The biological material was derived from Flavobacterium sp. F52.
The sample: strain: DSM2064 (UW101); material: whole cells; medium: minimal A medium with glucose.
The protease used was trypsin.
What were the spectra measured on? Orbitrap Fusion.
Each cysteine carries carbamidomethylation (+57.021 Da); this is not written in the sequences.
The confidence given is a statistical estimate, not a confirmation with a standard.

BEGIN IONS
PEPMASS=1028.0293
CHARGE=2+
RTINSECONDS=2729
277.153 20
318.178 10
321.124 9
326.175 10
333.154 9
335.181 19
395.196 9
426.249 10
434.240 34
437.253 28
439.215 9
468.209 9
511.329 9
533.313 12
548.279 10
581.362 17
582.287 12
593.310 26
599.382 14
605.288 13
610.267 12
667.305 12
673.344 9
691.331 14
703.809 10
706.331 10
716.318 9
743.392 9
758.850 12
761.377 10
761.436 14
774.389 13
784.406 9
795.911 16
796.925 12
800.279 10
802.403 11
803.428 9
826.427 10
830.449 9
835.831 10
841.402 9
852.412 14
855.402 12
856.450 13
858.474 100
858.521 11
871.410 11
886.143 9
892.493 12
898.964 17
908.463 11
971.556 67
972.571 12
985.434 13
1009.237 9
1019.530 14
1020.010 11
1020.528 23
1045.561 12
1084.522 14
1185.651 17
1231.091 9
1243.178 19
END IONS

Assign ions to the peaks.
335.181 [y3+ +MGK], 434.240 [y4+ +V], 533.313 [y5+ +V], 761.436 [y7+ +DI], 858.474 [y8+ +P], 971.556 [y9+ +I], 1185.651 [y11+ +DV], 795.911 [y14++ +QNY], 318.178 [b3+ +LFG], 593.310 [b5+ +FQ], 985.434 [b8+ +NYD], 1084.522 [b9+ +V], 852.412 [b7-H2O+], 1019.530 [precursor-NH3++], 333.154 [internal GFQ]

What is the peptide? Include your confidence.
LFGFQNYDVIPDIVVMGK (high, 99%)